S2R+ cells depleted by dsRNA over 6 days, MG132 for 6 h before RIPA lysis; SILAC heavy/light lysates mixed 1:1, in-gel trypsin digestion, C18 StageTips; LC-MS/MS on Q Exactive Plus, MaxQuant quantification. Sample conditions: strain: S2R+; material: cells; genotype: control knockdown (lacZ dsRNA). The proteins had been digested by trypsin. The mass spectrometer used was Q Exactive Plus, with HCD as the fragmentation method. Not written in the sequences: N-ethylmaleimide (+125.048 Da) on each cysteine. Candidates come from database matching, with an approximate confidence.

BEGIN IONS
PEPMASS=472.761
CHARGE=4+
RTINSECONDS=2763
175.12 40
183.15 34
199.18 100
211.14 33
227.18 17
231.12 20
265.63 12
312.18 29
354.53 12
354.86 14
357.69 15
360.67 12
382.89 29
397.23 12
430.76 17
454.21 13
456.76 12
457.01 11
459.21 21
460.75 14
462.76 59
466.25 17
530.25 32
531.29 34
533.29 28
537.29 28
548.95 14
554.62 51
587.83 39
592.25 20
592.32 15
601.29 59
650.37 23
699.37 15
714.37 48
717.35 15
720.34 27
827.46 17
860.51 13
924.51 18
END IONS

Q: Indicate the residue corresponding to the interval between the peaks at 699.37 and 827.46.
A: Observed 128.09, residue mass 128.09, matched to lysine (K).

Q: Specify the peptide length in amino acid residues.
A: The peptide has 16 residues.

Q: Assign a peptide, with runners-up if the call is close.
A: LIKNDDKHPLIAAM(ox)HR (99%)

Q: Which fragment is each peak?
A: 199.18 -> a2, 462.76 -> y8++, 601.29 -> y5, 554.62 -> y14+++, 714.37 -> y6, 175.12 -> y1, 587.83 -> b10++, 183.15 -> internal PL-CO, 531.29 -> b9++, 211.14 -> internal PL, 530.25 -> y4, 312.18 -> y2, 537.29 -> y5-CH4SO, 650.37 -> y6-CH4SO, 459.21 -> y3, 924.51 -> y8, 227.18 -> b2, 430.76 -> y8-CH4SO++, 466.25 -> y4-CH4SO, 827.46 -> b7, 592.32 -> y15+++, 357.69 -> y6++, 699.37 -> b6, 354.86 -> b9+++ 13C, 860.51 -> y8-CH4SO, 354.53 -> b9+++, 265.63 -> y4++, 456.76 -> precursor-CH4SO++++, 397.23 -> y10+++, 457.01 -> precursor-CH4SO++++ 13C

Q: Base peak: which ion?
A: The annotation at m/z 199.18 is a2, which stands for the first 2 residues (LI), charge 1+, minus CO.